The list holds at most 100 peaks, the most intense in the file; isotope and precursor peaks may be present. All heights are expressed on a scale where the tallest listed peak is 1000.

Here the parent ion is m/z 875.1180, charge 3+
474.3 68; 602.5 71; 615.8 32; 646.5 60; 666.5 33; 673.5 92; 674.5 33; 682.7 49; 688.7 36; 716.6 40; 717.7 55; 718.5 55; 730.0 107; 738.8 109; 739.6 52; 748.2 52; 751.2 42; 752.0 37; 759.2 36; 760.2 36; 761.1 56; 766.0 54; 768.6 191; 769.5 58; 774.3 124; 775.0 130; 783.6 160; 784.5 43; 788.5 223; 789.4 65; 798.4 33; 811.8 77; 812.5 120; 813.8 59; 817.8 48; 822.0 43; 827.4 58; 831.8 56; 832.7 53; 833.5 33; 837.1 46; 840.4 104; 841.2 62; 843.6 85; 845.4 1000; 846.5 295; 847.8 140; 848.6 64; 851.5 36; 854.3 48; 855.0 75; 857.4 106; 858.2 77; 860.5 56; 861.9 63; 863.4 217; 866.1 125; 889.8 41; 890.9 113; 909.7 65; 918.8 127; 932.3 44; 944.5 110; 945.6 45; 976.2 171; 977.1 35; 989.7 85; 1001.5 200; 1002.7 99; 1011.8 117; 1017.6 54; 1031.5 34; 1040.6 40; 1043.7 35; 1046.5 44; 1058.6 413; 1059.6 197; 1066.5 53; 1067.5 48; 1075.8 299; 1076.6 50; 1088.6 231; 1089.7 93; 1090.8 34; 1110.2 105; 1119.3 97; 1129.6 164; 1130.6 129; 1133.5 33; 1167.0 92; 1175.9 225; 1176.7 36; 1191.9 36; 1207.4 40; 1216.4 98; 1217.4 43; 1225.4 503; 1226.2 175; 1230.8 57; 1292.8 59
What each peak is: {"474.3": "y4", "602.5": "y5", "615.8": "y13(2+)", "666.5": "y14(2+)", "673.5": "y6", "674.5": "y6 isotope", "768.6": "y16(2+)", "783.6": "b14(2+)", "788.5": "y7", "789.4": "y7 isotope", "840.4": "b16(2+)", "845.4": "y8", "846.5": "y8 isotope", "918.8": "b18(2+)", "944.5": "y9", "945.6": "y9 isotope", "976.2": "b19(2+)", "989.7": "y20(2+)", "1001.5": "y10", "1002.7": "y10 isotope", "1011.8": "b20(2+)", "1040.6": "y11-H2O", "1058.6": "y11", "1059.6": "y11 isotope", "1075.8": "b21(2+)", "1088.6": "b9", "1089.7": "b9 isotope", "1110.2": "y22(2+) or b22-H2O(2+)", "1119.3": "b22(2+)", "1129.6": "y12", "1130.6": "y12 isotope", "1175.9": "b23(2+)", "1225.4": "b24(2+)", "1230.8": "y13"}
Candidate sequences: {"KIYQIDDLVGM(+15.99)TTAGGVGDAQSLVR": 0.99}
Formula: C112H187N31O39S
Calculated monoisotopic mass: 2622.3323 Da
Backbone bonds with an ion: 16 of 24
Observed mass: 2622.332 Da

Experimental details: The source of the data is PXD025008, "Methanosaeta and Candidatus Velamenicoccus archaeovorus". For digestion, trypsin was used. Fragmentation was carried out by CID, with LTQ Orbitrap Velos as the instrument. Fragment tolerance: 0.5 m/z.